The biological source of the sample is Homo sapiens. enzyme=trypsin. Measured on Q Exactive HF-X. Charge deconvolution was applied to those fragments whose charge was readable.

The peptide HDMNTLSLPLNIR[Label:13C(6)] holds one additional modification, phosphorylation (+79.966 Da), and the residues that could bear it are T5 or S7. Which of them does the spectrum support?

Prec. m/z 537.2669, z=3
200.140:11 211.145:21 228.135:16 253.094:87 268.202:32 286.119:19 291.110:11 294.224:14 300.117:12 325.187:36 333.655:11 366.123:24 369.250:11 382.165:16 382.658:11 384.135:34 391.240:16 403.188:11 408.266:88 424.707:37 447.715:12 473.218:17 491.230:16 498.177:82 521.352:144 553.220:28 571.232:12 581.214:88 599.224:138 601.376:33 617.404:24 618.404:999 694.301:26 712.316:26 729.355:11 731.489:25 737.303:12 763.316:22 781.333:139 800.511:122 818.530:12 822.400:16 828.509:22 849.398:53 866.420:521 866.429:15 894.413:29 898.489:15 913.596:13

Placement on S7 fits b5 at 599.224, b6 at 712.316 and y7 at 898.489; placement on T5 does not. The modification lies on S7, hence HDMNTLS[Phospho]LPLNIR[Label:13C(6)].

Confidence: confident, 99%
Peak annotations: 618.40 [y5], 521.35 [y4], 781.33 [b7-H3PO4], 599.22 [b5], 800.51 [y7-H3PO4], 408.27 [y3], 581.21 [b5-H2O], 253.09 [b2], 498.18 [b4], 325.19 [internal-PLN], 384.14 [b3], 601.38 [y5-NH3], 894.41 [b8-H3PO4], 694.30 [b6-H2O], 712.32 [b6], 731.49 [y6], 366.12 [b3-H2O], 211.15 [internal-LP], 228.14 [internal-LN], 491.23 [internal-LS[Phospho]LP], 391.24 [y3-NH3], 898.49 [y7], 294.22 [y2], 913.60 [y8-H3PO4], 447.72 [b8-H3PO4^2+], 300.12 [b5^2+], 571.23 [a5], 200.14 [internal-LN-CO], 291.11 [b5-H2O^2+]